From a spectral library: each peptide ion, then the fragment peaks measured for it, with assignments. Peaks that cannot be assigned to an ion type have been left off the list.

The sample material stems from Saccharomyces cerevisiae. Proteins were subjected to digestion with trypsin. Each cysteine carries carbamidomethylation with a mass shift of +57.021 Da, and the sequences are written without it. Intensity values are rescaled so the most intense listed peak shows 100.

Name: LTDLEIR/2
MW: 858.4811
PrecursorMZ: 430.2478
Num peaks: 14
102.055 7 Imm-E
175.119 29 y1
187.144 41 a2
197.128 8 b2-H2O
215.139 24 b2
271.176 10 y2-NH3
288.203 52 y2
330.165 7 b3
358.163 9 int DLE
417.246 14 y3
459.208 7 int TDLE
530.330 64 y4
645.355 100 y5
746.402 100 y6
P(correct): 99%

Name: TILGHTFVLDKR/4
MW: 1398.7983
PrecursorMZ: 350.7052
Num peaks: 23
158.092 4 y1-NH3
167.093 6 int GH-CO
175.118 50 y1
187.143 83 a2
195.087 29 int GH
197.128 6 b2-H2O
215.140 6 b2
221.127 16 int TF-CO
231.112 15 int TF-H2O
239.113 9 int HT
249.124 7 int TF
278.125 5 int GHT-H2O
286.188 9 y2-NH3
296.135 10 int GHT
303.214 100 y2
308.171 14 int LGH
418.241 31 y3
443.203 7 int GHTF
528.289 6 y9-NH3++
531.327 23 y4
630.395 15 y5
777.462 13 y6
878.507 20 y7
P(correct): 99%